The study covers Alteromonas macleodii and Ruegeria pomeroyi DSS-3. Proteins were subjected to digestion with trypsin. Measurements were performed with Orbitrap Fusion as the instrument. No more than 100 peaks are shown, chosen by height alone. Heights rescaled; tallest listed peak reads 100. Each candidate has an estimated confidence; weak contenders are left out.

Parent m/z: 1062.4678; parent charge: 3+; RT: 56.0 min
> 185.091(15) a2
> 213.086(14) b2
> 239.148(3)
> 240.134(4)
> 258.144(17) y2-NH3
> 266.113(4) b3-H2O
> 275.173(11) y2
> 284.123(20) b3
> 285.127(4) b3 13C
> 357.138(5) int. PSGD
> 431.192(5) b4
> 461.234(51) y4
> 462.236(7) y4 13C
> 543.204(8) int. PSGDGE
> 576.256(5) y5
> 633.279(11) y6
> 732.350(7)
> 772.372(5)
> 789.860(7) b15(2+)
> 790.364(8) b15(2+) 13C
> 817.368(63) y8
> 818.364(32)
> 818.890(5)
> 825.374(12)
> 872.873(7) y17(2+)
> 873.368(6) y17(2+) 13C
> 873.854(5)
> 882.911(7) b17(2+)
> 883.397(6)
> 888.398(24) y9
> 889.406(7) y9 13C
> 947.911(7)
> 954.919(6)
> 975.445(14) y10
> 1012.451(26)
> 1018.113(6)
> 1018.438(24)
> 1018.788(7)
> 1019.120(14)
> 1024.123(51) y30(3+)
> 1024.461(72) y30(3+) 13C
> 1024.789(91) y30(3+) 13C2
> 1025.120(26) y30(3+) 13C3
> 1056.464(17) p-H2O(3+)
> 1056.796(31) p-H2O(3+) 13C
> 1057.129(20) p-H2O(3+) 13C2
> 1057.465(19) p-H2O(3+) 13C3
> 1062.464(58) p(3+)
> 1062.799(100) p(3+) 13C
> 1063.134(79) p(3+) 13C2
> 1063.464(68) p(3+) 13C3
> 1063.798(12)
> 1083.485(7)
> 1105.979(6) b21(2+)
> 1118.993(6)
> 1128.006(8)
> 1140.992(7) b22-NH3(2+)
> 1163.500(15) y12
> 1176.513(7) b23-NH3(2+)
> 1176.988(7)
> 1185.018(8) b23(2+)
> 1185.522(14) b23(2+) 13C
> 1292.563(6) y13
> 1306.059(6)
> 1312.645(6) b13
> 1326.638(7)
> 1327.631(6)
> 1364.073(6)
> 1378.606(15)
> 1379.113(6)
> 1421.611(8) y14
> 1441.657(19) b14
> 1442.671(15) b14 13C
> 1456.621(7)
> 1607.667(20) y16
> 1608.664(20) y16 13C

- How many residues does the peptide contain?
  The peptide is 31 residues long.

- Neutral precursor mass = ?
  By the relation M = (m/z − 1.00728) × 3, M is 3184.382 Da.

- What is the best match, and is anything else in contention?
  DPAFGENRPVTGAEHGEEETSSAPSGDGEQK (very strong, 99%)